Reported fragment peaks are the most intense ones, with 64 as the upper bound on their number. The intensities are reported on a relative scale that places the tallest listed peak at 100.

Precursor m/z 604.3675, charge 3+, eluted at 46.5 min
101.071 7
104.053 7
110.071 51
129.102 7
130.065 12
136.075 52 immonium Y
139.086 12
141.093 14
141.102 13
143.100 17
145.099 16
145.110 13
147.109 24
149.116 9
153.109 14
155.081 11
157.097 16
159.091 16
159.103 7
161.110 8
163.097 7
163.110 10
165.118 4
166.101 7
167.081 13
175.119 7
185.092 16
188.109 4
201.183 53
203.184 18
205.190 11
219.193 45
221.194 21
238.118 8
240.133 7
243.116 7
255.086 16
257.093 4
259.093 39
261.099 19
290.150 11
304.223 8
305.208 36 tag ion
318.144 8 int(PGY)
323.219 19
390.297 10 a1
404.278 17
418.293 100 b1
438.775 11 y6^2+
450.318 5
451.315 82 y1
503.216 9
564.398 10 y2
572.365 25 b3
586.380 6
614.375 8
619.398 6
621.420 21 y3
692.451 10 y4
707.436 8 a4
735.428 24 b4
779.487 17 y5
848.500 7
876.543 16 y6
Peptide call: (itraq8)-LPGYLSPSAGLK(itraq8)
Probability correct: 0.65
Lower-ranked matches: (itraq8)-LPGYLSPSAGIK(itraq8) (confidence 0.30)
I/L variants: identical fragment masses.
Neutral mass: 1810.081 Da

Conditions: Organism(s): Prorocentrum donghaiense. The study asks how temperature changes the proteome of the marine dinoflagellate Prorocentrum donghaiense. Cultures were acclimated semi-continuously at 19, 22, 25 and 28 °C, and two biological replicates per temperature were combined in one iTRAQ 8-plex set that was fractionated before LC-MS/MS. The sample: material: cells; medium: K medium in filtered seawater (30 psu); itraq mix: 19, 22, 25 and 28 °C, two biological replicates each. Enzyme: trypsin. Run on Q Exactive, fragmented with HCD.